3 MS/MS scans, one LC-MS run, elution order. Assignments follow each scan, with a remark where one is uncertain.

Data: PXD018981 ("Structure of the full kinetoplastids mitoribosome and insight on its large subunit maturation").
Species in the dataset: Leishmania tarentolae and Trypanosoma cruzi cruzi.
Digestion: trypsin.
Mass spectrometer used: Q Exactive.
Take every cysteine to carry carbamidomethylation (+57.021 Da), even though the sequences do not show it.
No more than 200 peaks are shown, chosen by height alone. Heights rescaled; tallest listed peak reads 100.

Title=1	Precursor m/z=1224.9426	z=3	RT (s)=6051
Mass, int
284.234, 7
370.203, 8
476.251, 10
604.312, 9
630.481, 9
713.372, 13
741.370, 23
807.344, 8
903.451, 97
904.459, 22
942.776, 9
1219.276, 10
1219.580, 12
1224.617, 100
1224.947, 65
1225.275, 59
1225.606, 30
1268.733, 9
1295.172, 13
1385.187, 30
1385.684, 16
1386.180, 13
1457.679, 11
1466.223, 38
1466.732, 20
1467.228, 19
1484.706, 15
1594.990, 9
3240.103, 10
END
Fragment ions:
ion	m/z
p^3	1224.617
y8	903.451
p^3 isotope	1224.947
p^3 2nd isotope	1225.275
y26^2	1466.223
b24^2	1385.187
p^3 3rd isotope	1225.606
b6	741.370
y8 isotope	904.459
y26^2 isotope	1466.732
y26^2 2nd isotope	1467.228
b24^2 isotope	1385.684
y13	1484.706
a6	713.372
b24^2 2nd isotope	1386.180
b4	476.251
b5	604.312
Potential peptides: {"AYLQQHPMDTLITQPTVHITHVEDPESGRETK with an M+1 precursor": "60%"}

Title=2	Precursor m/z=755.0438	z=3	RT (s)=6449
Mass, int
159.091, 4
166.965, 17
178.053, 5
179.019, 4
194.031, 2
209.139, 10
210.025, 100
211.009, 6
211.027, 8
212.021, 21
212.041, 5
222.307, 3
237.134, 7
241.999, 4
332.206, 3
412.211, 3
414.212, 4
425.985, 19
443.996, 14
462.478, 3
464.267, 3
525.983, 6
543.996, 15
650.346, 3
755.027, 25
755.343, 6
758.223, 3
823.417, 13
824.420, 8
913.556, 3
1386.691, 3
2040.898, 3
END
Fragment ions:
ion	m/z
y7	823.417
a2	209.139
y7 isotope	824.420
b2	237.134
imm W	159.091
y7^2	412.211
b5	650.346
b3-18	332.206
b4	464.267
Potential peptides: {"HVLNWLNYDGNLPNHNSVR with an M+1 precursor": "60%"}

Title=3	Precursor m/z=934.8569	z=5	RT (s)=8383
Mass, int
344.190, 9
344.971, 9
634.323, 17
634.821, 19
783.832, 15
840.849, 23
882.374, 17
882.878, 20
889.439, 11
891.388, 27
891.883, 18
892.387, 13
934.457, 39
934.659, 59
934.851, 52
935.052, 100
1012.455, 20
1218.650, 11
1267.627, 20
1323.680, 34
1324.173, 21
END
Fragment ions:
ion	m/z
p^5 3rd isotope	935.052
p^5 isotope	934.659
p^5 2nd isotope	934.851
p^5	934.457
y23^2	1323.680
b15^2	891.388
b14^2	840.849
y23^2 isotope	1324.173
y10	1267.627
b15-18^2 isotope	882.878
y10^2 isotope	634.821
b15^2 isotope	891.883
b15-18^2	882.374
y10^2	634.323
b13^2	783.832
b15^2 2nd isotope	892.387
Potential peptides: {"AQAHLEHWYDEDANTLQPLAFEALKHEAATPWMQFVQFGK with an M+2 precursor": "55%"}